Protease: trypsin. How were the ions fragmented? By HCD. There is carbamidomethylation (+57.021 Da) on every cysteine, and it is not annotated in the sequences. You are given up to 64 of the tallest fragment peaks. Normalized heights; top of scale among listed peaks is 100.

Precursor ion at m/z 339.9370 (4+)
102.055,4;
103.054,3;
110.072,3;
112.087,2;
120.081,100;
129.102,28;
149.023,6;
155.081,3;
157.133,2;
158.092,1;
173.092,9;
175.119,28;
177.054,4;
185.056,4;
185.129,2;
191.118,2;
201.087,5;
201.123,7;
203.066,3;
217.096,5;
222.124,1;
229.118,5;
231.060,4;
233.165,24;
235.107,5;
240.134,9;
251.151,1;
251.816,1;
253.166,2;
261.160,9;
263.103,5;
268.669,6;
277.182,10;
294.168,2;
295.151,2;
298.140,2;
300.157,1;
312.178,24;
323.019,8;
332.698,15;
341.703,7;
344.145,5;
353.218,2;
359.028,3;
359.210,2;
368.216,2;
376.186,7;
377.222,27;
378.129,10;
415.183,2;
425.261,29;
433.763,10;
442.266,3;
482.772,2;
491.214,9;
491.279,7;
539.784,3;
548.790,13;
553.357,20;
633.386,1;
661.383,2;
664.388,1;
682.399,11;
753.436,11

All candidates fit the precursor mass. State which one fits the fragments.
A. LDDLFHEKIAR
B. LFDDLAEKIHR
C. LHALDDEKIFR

B - LFDDLAEKIHR. Matches among the b and y ions: 6 for A, 16 for B and 2 for C.

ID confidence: confident
Fragment matches: y1 at 175.119, y2 at 312.178, y3 at 425.261, y4 at 553.357, y4^2+ at 277.182, y5 at 682.399, y5^2+ at 341.703, y6 at 753.436, y6^2+ at 377.222, y6^3+ at 251.816, y7^2+ at 433.763, y8^2+ at 491.279, y9^2+ at 548.790, b2 at 261.160, b3 at 376.186, b4 at 491.214, y1-NH3 at 158.092, y2-H2O at 294.168, y2-NH3 at 295.151, y4-NH3^2+ at 268.669, y5-H2O at 664.388, y5-H2O^2+ at 332.698, y6-H2O^2+ at 368.216, y9-H2O^2+ at 539.784, a2 at 233.165, internal LA-CO at 157.133, internal AE-CO at 173.092, internal LA at 185.129, internal AE at 201.087, internal DL-CO at 201.123, internal DD-CO at 203.066, internal DL at 229.118, internal DD at 231.060, internal FD-CO at 235.107, internal IH at 251.151, internal FD at 263.103, internal DLA at 300.157, internal DDL at 344.145, internal FDD at 378.129, internal DDLA at 415.183, internal LAEK at 442.266, imm. E at 102.055, imm. H at 110.072, imm. R-NH3 at 112.087, imm. F at 120.081